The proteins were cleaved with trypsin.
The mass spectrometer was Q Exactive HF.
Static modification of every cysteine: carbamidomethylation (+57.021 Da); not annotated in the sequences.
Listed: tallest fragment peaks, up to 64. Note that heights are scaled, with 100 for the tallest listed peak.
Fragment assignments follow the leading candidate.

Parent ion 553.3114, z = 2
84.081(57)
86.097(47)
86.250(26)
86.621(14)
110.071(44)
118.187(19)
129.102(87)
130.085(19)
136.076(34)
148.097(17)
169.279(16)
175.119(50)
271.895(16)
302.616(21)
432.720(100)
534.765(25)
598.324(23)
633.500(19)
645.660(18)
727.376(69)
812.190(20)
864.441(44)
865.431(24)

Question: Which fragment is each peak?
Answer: 84.081 -> immonium K-17, 86.097 -> immonium L/I, 110.071 -> immonium H, 136.076 -> immonium Y, 175.119 -> y(1), 432.720 -> y(6)^2, 727.376 -> y(5), 864.441 -> y(6)

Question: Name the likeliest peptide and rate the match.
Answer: KIHEYLFR
Confidence in the match: 0.99

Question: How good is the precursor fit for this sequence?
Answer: Against the calculated m/z of 553.3113, the error is +0.2 ppm.

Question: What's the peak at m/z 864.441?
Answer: The signal at m/z 864.441 corresponds to y(6), namely the last 6 residues (HEYLFR), charge 1+.